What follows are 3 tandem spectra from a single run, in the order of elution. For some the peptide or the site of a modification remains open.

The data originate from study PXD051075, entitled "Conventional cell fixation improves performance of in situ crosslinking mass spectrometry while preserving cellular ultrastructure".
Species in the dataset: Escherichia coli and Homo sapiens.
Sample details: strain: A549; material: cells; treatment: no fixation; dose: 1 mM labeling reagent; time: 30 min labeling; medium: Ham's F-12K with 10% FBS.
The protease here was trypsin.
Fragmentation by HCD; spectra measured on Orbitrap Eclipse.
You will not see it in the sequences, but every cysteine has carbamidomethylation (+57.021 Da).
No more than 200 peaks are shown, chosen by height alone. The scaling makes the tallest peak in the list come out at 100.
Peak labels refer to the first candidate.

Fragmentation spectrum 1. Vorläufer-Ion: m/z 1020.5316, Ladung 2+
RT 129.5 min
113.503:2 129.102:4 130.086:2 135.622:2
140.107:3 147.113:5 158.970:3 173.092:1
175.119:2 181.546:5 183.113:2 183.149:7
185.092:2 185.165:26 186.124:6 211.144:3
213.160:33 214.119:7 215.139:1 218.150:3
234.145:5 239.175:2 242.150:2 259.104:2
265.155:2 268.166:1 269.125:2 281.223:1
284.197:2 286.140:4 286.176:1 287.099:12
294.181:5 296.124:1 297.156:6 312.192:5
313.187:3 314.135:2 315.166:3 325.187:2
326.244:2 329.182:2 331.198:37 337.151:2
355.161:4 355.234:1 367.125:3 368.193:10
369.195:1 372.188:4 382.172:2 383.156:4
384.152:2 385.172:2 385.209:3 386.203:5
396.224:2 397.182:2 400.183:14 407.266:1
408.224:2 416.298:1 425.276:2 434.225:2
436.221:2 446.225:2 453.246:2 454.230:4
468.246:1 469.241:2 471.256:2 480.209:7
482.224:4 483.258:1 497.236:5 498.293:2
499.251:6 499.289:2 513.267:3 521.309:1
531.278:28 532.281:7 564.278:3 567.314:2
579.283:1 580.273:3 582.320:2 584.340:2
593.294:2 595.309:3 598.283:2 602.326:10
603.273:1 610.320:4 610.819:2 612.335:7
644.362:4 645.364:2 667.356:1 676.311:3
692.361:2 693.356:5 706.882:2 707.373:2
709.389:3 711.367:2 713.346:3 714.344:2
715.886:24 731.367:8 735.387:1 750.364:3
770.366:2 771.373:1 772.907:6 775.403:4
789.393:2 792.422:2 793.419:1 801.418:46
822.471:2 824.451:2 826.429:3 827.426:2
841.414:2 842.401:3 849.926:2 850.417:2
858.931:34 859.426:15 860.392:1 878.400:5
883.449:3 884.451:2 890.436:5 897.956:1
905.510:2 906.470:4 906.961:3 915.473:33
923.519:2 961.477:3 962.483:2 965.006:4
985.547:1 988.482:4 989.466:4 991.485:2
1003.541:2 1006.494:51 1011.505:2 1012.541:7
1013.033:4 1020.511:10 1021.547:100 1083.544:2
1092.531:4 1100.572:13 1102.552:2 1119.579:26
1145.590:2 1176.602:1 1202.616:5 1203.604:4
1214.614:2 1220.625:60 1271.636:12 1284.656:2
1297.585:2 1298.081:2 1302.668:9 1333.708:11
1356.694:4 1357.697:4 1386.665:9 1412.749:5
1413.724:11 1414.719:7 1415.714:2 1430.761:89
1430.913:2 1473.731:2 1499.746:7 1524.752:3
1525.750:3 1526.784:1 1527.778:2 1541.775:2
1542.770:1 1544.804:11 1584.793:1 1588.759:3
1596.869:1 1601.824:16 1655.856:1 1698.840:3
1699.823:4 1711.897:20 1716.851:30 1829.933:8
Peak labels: {"147.11": "y1 +K", "218.15": "y2 +A", "434.23": "y4 +SE", "531.28": "y5 +P", "644.36": "y6 +I", "775.40": "y7 +M", "961.48": "y8 +W", "1202.62": "y10 +GK(prop)", "1356.69": "y12 +PG", "1413.72": "y13 +G", "1541.78": "y14 +Q", "214.12": "b2 +NV", "315.17": "b3 +T", "386.20": "b4 +A", "499.29": "b5 +I", "129.10": "y1-H2O", "130.09": "y1-NH3", "329.18": "y3-H2O", "513.27": "y5-H2O", "1524.75": "y14-NH3", "297.16": "b3-H2O", "368.19": "b4-H2O", "610.32": "b6-NH3", "186.12": "a2", "369.20": "b4-H2O isotope", "532.28": "y5 isotope", "645.36": "y6 isotope", "962.48": "y8 isotope", "1357.70": "y12 isotope", "1414.72": "y13 isotope", "1415.71": "y13 2nd isotope", "1525.75": "y14-NH3 isotope", "1542.77": "y14 isotope"}
Proposed sequence: NVTAIQGPGGK(prop)WMIPSEAK
Match probability: 0.40
Competing matches: none found

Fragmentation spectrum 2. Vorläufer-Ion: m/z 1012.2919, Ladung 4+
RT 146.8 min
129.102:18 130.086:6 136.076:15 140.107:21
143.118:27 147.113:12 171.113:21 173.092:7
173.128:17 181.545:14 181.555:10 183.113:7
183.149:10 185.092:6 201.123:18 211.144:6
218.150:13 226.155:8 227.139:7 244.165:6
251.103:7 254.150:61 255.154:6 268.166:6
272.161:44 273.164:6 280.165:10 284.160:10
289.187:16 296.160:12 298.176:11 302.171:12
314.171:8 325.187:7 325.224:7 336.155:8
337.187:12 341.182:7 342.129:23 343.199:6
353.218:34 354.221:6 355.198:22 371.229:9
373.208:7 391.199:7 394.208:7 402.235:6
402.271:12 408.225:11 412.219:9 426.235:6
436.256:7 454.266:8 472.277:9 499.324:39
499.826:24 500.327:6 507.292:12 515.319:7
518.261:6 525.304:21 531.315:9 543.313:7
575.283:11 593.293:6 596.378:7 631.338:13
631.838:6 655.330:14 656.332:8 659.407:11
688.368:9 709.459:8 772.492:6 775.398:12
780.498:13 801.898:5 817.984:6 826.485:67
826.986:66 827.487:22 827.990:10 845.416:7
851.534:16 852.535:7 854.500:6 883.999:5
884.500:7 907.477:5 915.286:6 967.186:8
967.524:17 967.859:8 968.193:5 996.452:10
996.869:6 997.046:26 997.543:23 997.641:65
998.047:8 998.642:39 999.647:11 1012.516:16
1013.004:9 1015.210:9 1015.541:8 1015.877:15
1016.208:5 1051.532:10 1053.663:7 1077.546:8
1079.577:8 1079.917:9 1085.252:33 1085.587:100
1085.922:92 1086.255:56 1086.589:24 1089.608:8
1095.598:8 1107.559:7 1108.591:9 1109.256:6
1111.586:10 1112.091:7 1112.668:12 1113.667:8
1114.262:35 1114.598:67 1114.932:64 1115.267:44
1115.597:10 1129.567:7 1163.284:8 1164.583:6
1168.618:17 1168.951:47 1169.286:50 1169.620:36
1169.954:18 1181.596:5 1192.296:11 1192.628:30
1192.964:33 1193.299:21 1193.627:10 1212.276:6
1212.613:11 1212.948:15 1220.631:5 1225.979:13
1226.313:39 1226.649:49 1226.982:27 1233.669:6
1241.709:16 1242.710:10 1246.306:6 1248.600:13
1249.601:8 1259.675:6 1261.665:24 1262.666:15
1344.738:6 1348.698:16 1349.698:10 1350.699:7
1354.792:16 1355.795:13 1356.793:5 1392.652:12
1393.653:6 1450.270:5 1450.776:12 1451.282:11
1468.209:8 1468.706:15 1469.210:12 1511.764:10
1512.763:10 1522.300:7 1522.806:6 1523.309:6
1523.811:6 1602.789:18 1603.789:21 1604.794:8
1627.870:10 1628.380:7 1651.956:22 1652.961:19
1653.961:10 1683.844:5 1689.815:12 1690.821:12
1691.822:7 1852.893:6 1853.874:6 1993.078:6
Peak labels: {"147.11": "y1 +K", "218.15": "y2 +A", "289.19": "y3 +A", "402.27": "y4 +I", "531.32": "y5 +E", "659.41": "y6 +K", "772.49": "y7 +I", "997.64": "y9 +PK", "499.32": "y9^2", "1112.67": "y10 +D", "1241.71": "y11 +E", "1354.79": "y12 +L", "1651.96": "y15 +PSL", "826.49": "y15^2", "884.00": "y16^2 +D", "1993.08": "y18 +PE", "997.05": "y18^2", "1450.27": "y25^2", "967.19": "y25^3", "1522.30": "y27^2 +GS", "1015.21": "y27^3", "1085.25": "y29^3 +PL", "1114.26": "y30^3 +S", "1168.62": "y31^3 +Y", "1192.30": "y32^3 +A", "1225.98": "y33^3 +T", "171.11": "b2 +GI", "272.16": "b3 +T", "371.23": "b4 +V", "472.28": "b5 +T", "543.31": "b6 +A", "129.10": "y1-H2O", "130.09": "y1-NH3", "201.12": "y2-NH3", "254.15": "b3-H2O", "353.22": "b4-H2O", "454.27": "b5-H2O", "525.30": "b6-H2O", "688.37": "b7-H2O", "775.40": "b8-H2O", "143.12": "a2", "244.17": "a3", "515.32": "a6", "173.09": "int. TA", "183.15": "int. PL-CO", "185.09": "int. SP", "211.14": "int. PL", "226.16": "int. PK", "251.10": "int. YS", "268.17": "int. PLG", "280.17": "int. SPL-H2O", "284.16": "int. TVT-H2O", "296.16": "int. EIA-H2O", "298.18": "int. SPL", "302.17": "int. TVT", "314.17": "int. EIA", "336.16": "int. TAY", "341.18": "int. DPK", "342.13": "int. PED", "355.20": "int. SPLG", "373.21": "int. TVTA", "596.38": "int. PKIKE", "655.33": "int. PSLLED", "709.46": "int. PKIKEI", "136.08": "imm(Y)", "255.15": "b3-H2O isotope", "273.16": "b3 isotope", "354.22": "b4-H2O isotope", "499.83": "y9^2 isotope", "500.33": "y9^2 2nd isotope", "656.33": "int. PSLLED isotope", "826.99": "y15^2 isotope", "827.49": "y15^2 2nd isotope", "827.99": "y15^2 3rd isotope", "884.50": "y16^2 isotope", "967.52": "y25^3 isotope", "967.86": "y25^3 2nd isotope", "968.19": "y25^3 3rd isotope", "997.54": "y18^2 isotope", "998.05": "y18^2 2nd isotope", "998.64": "y9 isotope", "999.65": "y9 2nd isotope", "1015.54": "y27^3 isotope", "1015.88": "y27^3 2nd isotope", "1016.21": "y27^3 3rd isotope", "1085.59": "y29^3 isotope", "1085.92": "y29^3 2nd isotope", "1086.26": "y29^3 3rd isotope", "1113.67": "y10 isotope", "1114.60": "y30^3 isotope", "1114.93": "y30^3 2nd isotope", "1115.27": "y30^3 3rd isotope", "1168.95": "y31^3 isotope", "1169.29": "y31^3 2nd isotope", "1169.62": "y31^3 3rd isotope", "1192.63": "y32^3 isotope", "1192.96": "y32^3 2nd isotope", "1193.30": "y32^3 3rd isotope", "1226.31": "y33^3 isotope", "1226.65": "y33^3 2nd isotope", "1226.98": "y33^3 3rd isotope", "1242.71": "y11 isotope", "1355.80": "y12 isotope", "1356.79": "y12 2nd isotope", "1450.78": "y25^2 isotope", "1451.28": "y25^2 2nd isotope", "1522.81": "y27^2 isotope", "1523.31": "y27^2 2nd isotope", "1523.81": "y27^2 3rd isotope", "1652.96": "y15 isotope", "1653.96": "y15 2nd isotope"}
Proposed sequence: GITVTAYSPLGSPDRPWAK(prop)PEDPSLLEDPKIKEIAAK
Match probability: 0.75
Competing matches: none found

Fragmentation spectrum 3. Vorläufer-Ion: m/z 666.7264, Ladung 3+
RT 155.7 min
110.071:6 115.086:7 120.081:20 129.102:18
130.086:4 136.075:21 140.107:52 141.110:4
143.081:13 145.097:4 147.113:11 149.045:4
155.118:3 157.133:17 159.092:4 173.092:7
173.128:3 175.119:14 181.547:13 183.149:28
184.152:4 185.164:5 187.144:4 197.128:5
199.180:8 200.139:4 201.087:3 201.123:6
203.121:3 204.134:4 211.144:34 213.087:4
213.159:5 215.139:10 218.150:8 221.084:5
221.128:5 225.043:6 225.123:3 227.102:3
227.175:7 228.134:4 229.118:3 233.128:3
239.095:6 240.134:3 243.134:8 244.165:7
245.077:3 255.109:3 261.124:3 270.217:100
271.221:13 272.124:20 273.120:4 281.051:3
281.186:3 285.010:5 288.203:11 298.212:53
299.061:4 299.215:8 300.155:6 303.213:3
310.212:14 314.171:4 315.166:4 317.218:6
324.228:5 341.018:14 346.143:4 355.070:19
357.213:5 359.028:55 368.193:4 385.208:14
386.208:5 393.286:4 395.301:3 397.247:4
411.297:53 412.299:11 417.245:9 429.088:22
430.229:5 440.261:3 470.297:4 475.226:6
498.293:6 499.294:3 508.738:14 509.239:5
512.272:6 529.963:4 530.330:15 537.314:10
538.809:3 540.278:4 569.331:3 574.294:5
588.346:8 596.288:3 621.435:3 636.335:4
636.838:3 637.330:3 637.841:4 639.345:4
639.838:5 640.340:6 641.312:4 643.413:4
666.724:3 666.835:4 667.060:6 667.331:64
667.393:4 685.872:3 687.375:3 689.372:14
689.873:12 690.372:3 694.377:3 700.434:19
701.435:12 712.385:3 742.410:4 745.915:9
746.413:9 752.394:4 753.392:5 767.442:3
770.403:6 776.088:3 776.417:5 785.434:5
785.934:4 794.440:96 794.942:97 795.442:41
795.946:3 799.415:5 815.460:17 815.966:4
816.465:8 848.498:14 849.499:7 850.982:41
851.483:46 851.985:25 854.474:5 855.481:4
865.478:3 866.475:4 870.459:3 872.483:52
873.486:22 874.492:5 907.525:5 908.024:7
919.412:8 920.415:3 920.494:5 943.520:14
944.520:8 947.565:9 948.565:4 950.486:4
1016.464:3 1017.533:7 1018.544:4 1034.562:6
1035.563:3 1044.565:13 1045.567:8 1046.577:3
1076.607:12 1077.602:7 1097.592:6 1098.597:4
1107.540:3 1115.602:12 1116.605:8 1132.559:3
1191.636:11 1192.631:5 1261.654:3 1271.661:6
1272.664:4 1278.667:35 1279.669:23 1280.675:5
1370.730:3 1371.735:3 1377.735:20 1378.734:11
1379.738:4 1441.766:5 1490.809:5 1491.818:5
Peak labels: {"147.11": "y1 +K", "218.15": "y2 +A", "317.22": "y3 +V", "588.35": "y5 +RD", "848.50": "y7 +FI", "947.57": "y8 +V", "1076.61": "y9 +E", "538.81": "y9^2", "1191.64": "y10 +D", "1278.67": "y11 +S", "639.84": "y11^2", "1377.74": "y12 +V", "689.37": "y12^2", "1490.81": "y13 +L", "745.92": "y13^2", "794.44": "y14^2 +P", "529.96": "y14^3", "850.98": "y15^2 +L", "907.53": "y16^2 +L", "298.21": "b2 +K(prop)L", "411.30": "b3 +L", "621.44": "b5 +PL", "129.10": "y1-H2O", "130.09": "y1-NH3", "200.14": "y2-H2O", "201.12": "y2-NH3", "785.43": "y14-H2O^2", "281.19": "b2-NH3", "393.29": "b3-H2O", "157.13": "a1", "270.22": "a2", "666.72": "p^3", "183.15": "int. LP-CO", "185.16": "int. LV-CO", "199.18": "int. LL-CO", "211.14": "int. LP", "213.16": "int. LV", "227.18": "int. LL", "229.12": "int. EV", "245.08": "int. DE", "310.21": "int. PLV", "324.23": "int. LLP", "397.25": "int. PLVS", "512.27": "int. PLVSD", "641.31": "int. PLVSDE", "120.08": "imm(F)", "184.15": "int. LP-CO isotope", "271.22": "a2 isotope", "299.22": "b2 isotope", "412.30": "b3 isotope", "640.34": "y11^2 isotope", "667.06": "p^3 isotope", "667.39": "p^3 2nd isotope", "689.87": "y12^2 isotope", "690.37": "y12^2 2nd isotope", "746.41": "y13^2 isotope", "785.93": "y14-H2O^2 isotope", "794.94": "y14^2 isotope", "795.44": "y14^2 2nd isotope", "795.95": "y14^2 3rd isotope", "849.50": "y7 isotope", "851.48": "y15^2 isotope", "851.99": "y15^2 2nd isotope", "908.02": "y16^2 isotope", "948.57": "y8 isotope", "1077.60": "y9 isotope", "1192.63": "y10 isotope", "1279.67": "y11 isotope", "1280.68": "y11 2nd isotope", "1378.73": "y12 isotope", "1379.74": "y12 2nd isotope", "1491.82": "y13 isotope"}
Proposed sequence: K(prop)LLPLVSDEVFIRDVAK
Match probability: 0.90
Competing matches: none found